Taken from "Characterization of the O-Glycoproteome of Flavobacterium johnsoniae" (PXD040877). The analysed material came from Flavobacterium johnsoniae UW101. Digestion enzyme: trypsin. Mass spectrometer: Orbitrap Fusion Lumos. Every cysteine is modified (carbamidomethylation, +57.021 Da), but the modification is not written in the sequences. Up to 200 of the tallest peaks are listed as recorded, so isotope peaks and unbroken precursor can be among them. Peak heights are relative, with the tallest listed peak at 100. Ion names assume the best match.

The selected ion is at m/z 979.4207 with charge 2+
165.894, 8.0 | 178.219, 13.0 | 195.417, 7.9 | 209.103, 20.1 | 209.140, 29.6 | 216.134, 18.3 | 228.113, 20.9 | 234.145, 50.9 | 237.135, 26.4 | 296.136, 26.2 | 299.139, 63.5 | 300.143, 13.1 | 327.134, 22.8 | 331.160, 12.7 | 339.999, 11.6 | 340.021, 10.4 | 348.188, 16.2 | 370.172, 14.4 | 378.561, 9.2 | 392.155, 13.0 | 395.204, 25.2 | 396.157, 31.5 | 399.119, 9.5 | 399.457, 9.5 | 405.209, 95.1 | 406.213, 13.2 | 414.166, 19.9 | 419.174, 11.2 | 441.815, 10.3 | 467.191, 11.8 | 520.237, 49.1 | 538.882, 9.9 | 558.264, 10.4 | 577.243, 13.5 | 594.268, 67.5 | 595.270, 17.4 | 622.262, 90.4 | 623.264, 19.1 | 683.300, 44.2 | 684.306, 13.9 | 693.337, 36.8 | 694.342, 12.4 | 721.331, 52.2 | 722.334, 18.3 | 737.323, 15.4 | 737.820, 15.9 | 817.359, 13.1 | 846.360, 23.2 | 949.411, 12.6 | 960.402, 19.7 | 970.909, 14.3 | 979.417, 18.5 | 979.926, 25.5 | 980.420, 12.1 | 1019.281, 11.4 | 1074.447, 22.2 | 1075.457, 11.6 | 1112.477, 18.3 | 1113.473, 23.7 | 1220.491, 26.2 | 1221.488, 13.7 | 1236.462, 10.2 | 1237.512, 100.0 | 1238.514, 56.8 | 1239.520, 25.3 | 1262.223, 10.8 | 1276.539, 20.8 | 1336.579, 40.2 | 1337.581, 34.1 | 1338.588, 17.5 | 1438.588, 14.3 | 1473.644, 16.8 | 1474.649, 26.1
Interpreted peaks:
y2 +SK: 234.145
y3 +N: 348.188
y4 +G: 405.209
y5 +D: 520.237
y6 +Y: 683.300
y7 +Y: 846.360
y8 +N: 960.402
y9 +N: 1074.447
y10 +Y: 1237.512
y11 +V: 1336.579
y12 +H: 1473.644
y12(2+): 737.323
b2 +YY: 327.134
b3 +S: 414.166
b5 +AH: 622.262
b6 +V: 721.331
b9 +YNN: 1112.477
y2-H2O: 216.134
y3-NH3: 331.160
y10-NH3: 1220.491
b3-H2O: 396.157
b4-H2O: 467.191
a2: 299.139
a5: 594.268
a6: 693.337
precursor-NH3(2+): 970.909
precursor(2+): 979.417
AH internal: 209.103
HV-CO internal: 209.140
HV internal: 237.135
SAH internal: 296.136
YNN internal: 392.155
SAHV internal: 395.204
a2 M+1: 300.143
y4 M+1: 406.213
a5 M+1: 595.270
b5 M+1: 623.264
y6 M+1: 684.306
a6 M+1: 694.342
b6 M+1: 722.334
y12(2+) M+1: 737.820
precursor(2+) M+1: 979.926
precursor(2+) M+2: 980.420
y9 M+1: 1075.457
b9 M+1: 1113.473
y10-NH3 M+1: 1221.488
y10 M+1: 1238.514
y10 M+2: 1239.520
y11 M+1: 1337.581
y11 M+2: 1338.588
y12 M+1: 1474.649
Top hit: YYSAHVYNNYYDGNSK (99%)
PTMs: none
Elemental formula: C89H116N22O29
Error: -0.5 ppm
Explained intensity: 85%
Species: Flavobacterium johnsoniae
Neutral mass: 1956.827 Da
Stretches of unproven order: S15-K16